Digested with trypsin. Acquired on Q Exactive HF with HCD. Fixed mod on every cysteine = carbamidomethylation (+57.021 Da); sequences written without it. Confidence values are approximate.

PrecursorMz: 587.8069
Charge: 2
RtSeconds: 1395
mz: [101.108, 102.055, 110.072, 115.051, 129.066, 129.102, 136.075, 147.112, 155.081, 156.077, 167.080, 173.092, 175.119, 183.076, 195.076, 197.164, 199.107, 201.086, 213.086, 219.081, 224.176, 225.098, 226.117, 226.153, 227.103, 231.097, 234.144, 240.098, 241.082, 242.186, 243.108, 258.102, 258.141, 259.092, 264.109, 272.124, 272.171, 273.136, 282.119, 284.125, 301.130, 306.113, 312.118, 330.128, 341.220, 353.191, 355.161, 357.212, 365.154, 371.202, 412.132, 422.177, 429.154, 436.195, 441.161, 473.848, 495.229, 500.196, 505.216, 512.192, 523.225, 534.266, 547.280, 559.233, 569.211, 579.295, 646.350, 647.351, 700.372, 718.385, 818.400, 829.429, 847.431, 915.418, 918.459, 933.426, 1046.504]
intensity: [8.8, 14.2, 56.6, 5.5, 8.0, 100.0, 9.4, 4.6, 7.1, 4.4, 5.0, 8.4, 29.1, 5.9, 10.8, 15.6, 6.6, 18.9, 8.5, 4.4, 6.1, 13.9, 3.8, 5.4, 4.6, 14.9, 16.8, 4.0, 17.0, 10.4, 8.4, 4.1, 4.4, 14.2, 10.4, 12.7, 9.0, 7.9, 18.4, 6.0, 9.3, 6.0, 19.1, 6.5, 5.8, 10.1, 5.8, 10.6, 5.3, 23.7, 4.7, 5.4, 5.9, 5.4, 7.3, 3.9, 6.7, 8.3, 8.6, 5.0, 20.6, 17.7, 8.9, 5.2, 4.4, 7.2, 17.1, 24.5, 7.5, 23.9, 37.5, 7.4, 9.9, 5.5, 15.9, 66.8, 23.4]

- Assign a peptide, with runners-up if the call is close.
  * KLN[Deamidated]GDVAATER | firm

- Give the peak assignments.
  a1 at 101.108, Imm-E at 102.055, y1 at 175.119, b2-H2O at 224.176, b2 at 242.186, internal GDV at 272.124, b3 at 357.212, y5 at 547.280, parent-NH3²⁺ at 579.295, y6 at 646.350, y8 at 818.400, y9-H2O at 915.418, y9 at 933.426, y10 at 1046.504